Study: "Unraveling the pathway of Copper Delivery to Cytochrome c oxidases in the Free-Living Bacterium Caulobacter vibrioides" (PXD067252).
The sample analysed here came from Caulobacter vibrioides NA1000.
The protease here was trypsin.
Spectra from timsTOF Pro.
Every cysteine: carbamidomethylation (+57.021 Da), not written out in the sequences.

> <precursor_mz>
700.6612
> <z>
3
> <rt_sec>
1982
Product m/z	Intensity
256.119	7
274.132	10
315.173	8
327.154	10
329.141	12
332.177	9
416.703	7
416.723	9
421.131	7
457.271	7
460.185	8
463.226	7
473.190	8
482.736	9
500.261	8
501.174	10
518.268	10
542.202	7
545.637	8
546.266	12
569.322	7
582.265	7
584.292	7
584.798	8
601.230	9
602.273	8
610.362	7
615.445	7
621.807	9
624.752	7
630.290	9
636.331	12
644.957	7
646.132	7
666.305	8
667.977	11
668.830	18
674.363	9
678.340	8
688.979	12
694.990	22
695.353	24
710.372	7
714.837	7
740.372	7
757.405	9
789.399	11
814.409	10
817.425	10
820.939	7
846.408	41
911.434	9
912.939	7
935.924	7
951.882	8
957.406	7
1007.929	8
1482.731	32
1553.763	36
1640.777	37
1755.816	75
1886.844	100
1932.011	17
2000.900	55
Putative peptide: VNMDSAFNM(+15.99)TRPVIEGM(+15.99)R
Chance of being right: 0.90
Modified residues: oxidation on M9 and oxidation on M17 | Elemental formula: C86H142N26O29S3 | Monoisotopic mass: 2098.9598 Da | Precursor mass error: +0.9 ppm | Cleavages seen: 7 of 17 | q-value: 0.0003 | From protein: Acetoacetyl-CoA reductase (CCNA_00545, A0A0H3C629) | Organism: Caulobacter vibrioides | Neutral mass: 2098.962 Da | Residues the ladder does not order: F7-R11, P12-R18
Matched peaks: {"327.15": "b3-H2O", "460.19": "b4", "601.23": "b6-NH3", "694.99": "p-NH3+++", "817.43": "y7", "1482.73": "y12", "1553.76": "y13", "1640.78": "y14", "1755.82": "y15", "1886.84": "y16", "2000.90": "y17"}